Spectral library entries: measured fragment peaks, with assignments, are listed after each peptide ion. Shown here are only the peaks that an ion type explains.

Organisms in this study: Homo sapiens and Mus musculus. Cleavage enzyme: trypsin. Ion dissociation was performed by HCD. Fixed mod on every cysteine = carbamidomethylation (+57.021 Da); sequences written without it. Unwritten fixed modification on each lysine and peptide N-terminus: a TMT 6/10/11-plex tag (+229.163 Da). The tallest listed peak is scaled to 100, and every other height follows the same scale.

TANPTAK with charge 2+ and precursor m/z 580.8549
830.491;6 <y6>
785.434;9 <b6>
759.450;7 <y5>
757.442;2 <a6>
742.428;2 <y5-NH3>
714.399;11 <b5>
686.401;5 <a5>
645.413;23 <y4>
572.345;14 <precursor-NH3++>
571.850;13 <precursor-H2O++>
548.362;3 <y3>
516.297;21 <b3>
488.302;8 <a3>
447.312;19 <y2>
402.256;12 <b2>
384.243;2 <b2-H2O>
376.275;36 <y1>
374.260;5 <a2>
331.218;12 <b1>
303.223;6 <a1>
230.170;100 <intact tag>
Match probability: 99%

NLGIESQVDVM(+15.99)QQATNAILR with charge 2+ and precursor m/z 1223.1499
1410.759;7 <y13-CH4SO>
1312.696;16 <y12-CH4SO M+1>
1311.701;16 <y12-CH4SO>
1284.702;10 <b10>
1197.669;35 <y11-CH4SO M+1>
1196.672;31 <y11-CH4SO>
1186.631;30 <b9 M+1>
1185.627;28 <b9>
1097.608;17 <y10-CH4SO>
1070.600;14 <b8>
1014.560;12 <y9>
997.544;7 <y9-NH3>
971.528;23 <b7>
886.500;6 <y8>
843.478;13 <b6>
756.443;43 <b5>
728.451;7 <a5>
687.412;6 <y6>
627.400;36 <b4>
599.405;26 <a4>
586.363;13 <y5>
514.317;63 <b3>
457.295;35 <b2>
430.189;5 <internal-SQVD>
429.300;27 <a2>
401.285;6 <y3>
344.212;100 <b1>
316.218;21 <a1>
288.202;6 <y2>
287.134;6 <internal-ATN>
271.176;5 <y2-NH3>
230.169;48 <intact tag>
175.118;28 <y1>
Match probability: 99%

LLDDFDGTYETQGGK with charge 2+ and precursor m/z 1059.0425
1169.589;7 <y9>
948.481;15 <b6>
719.428;13 <y5>
686.389;24 <b4>
618.381;6 <y4>
601.351;6 <y4-NH3>
571.366;18 <b3>
490.319;24 <y3>
456.338;11 <b2>
433.296;8 <y2>
376.275;30 <y1>
343.254;28 <b1>
315.259;17 <a1>
230.170;100 <intact tag>
Match probability: 99%